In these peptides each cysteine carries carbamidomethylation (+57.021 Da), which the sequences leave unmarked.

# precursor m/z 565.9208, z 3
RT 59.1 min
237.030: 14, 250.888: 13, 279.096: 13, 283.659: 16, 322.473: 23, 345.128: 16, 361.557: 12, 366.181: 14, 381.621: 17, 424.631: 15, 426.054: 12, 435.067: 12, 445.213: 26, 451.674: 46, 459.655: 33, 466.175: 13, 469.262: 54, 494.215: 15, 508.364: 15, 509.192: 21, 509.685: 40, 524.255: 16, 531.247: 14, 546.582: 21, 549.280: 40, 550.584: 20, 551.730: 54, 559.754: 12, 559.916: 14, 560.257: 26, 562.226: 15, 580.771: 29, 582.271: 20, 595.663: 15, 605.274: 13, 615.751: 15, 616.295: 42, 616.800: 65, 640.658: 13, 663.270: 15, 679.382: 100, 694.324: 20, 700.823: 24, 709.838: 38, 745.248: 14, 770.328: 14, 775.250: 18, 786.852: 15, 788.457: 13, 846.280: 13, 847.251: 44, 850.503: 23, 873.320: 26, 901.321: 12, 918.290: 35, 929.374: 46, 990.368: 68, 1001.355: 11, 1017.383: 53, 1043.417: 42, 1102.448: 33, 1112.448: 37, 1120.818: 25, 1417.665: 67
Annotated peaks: 469.262: y3 | 283.659: y4^2 | 679.382: y5 | 580.771: y10^2 | 616.295: y11^2 | 1417.665: y12 | 279.096: b2 | 847.251: b7 | 918.290: b8 | 549.280: y4-17 | 700.823: y12-17^2 | 1112.448: b10-18 | 559.916: precursor-18^3
Peptide: DYWAASDAVLPFFR, carrying a calcium ion in place of two protons (+37.947 Da) at an undetermined site (0.90)
Protein match: TonB-linked outer membrane protein, SusC/RagA family (SAMN05444388_102376, A0A1M5J463)
Protein positions: 953-966

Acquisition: This one is from Flavobacterium johnsoniae. Protease: trypsin. Mass spectrometer used: timsTOF Pro.